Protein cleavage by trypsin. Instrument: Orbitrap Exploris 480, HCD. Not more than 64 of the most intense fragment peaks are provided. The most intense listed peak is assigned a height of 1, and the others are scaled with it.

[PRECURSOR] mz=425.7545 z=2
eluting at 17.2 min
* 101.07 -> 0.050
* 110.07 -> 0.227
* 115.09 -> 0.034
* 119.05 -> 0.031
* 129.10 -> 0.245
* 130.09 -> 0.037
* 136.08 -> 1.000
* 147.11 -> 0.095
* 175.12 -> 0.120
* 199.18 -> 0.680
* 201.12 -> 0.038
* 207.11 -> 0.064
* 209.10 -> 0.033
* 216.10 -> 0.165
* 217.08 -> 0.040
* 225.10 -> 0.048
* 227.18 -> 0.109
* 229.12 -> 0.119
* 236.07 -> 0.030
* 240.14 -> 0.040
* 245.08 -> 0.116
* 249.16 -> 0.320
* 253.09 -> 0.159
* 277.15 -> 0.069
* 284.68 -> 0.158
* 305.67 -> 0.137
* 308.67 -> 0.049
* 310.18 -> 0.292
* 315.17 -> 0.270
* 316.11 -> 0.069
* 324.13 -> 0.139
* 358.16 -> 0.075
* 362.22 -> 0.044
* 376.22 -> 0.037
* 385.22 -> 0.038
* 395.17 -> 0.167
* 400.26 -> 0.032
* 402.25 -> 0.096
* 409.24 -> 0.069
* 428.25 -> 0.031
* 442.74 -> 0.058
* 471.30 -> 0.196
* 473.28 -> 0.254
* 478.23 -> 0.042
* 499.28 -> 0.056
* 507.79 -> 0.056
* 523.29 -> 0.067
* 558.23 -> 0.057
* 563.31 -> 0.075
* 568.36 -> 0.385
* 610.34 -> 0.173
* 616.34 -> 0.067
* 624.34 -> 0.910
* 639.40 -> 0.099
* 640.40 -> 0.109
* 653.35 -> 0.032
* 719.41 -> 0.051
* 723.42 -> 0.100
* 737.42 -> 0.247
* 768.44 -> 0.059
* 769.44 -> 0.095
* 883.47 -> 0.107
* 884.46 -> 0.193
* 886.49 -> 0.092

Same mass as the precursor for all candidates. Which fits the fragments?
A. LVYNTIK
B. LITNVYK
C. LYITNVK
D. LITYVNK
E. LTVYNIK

Candidate B. The number of matched b and y ions is 3 for A, 7 for B, 3 for C, 5 for D and 2 for E.

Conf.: confident, 99%
Assigned peaks:
129.10: y1-H2O
130.09: y1-NH3
136.08: imm(Y)
147.11: y1
199.18: a2
227.18: b2
310.18: y2
315.17: TNV internal
409.24: y3
428.25: ITNV internal
478.23: TNVY internal
523.29: y4
624.34: y5
719.41: y6-H2O
737.42: y6
Likely interfering peptide: DHAAYQKYLHAQVR/4 at m/z 425.72, with y1 175.12, b2 253.09, b3 324.13, b4 395.17, y3 402.25, y4 473.28, b5 558.23, y5 610.34, y6 723.42, y7 886.49